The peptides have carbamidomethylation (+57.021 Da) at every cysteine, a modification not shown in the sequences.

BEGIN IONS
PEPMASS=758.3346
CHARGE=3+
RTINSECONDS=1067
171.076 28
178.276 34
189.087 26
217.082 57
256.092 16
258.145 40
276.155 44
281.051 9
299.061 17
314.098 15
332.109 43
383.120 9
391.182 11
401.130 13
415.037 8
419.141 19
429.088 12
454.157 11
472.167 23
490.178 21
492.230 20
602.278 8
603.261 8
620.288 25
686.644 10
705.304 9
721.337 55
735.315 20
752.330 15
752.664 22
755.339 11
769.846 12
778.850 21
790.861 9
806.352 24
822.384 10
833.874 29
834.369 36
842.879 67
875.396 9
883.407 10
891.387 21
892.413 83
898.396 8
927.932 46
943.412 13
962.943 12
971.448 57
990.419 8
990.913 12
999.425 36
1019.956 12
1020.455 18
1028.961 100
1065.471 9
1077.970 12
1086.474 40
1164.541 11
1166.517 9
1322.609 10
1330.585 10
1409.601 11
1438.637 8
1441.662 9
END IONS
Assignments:
  1028.961 y18^2
  892.413 y15^2
  842.879 y14^2
  971.448 y17^2
  217.082 b2
  721.337 y12^2
  927.932 y16^2
  276.155 y2
  332.109 b3
  1086.474 y19^2
  258.145 y2-H2O
  999.425 b18^2
  834.369 y14-NH3^2
  833.874 y14-H2O^2
  189.087 a2
  620.288 y5
  806.352 y7
  472.167 b5-H2O
  752.664 parent-NH3^3
  778.850 y13^2
  490.178 b5
  891.387 b16^2
  492.230 y4
  735.315 y6
  419.141 b4
  1020.455 y18-NH3^2
  314.098 b3-H2O
  752.330 parent-H2O^3
  401.130 b4-H2O
  943.412 y8
  1019.956 y18-H2O^2
  769.846 b14^2
  962.943 y17-NH3^2
  1077.970 y19-NH3^2
  990.913 b18-NH3^2
  391.182 y3
  883.407 y15-H2O^2
  1330.585 b12
  1441.662 y12
  602.278 y5-H2O
  603.261 y5-NH3
  990.419 b18-H2O^2
Peptide call: TDDSAVQDVRNEHADQTDEK
Match confidence: 99%
Chemical formula: C89H141N29O41
Mass error: -0.9 ppm
Bonds covered: 15 of 19
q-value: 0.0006
Source protein: DDK kinase regulatory subunit DBF4 (DBF4, P32325)
Residues: 397-416
Taxon: Saccharomyces cerevisiae
Residues whose order the peaks leave open: V9-E12, E19-K20

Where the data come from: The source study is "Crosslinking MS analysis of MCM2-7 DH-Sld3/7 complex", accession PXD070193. The analysed material came from Saccharomyces cerevisiae. Sample details: run type: fraction series; material: purified MCM2-7 double hexamer-Sld3/Sld7 protein complex; treatment: BS3 crosslinking; dose: 5 mM BS3; extract: tryptic peptides, size exclusion enriched crosslinked peptides; fraction: SEC fraction 10. Proteolysis was carried out with trypsin. The peptides were measured on Orbitrap Fusion Lumos.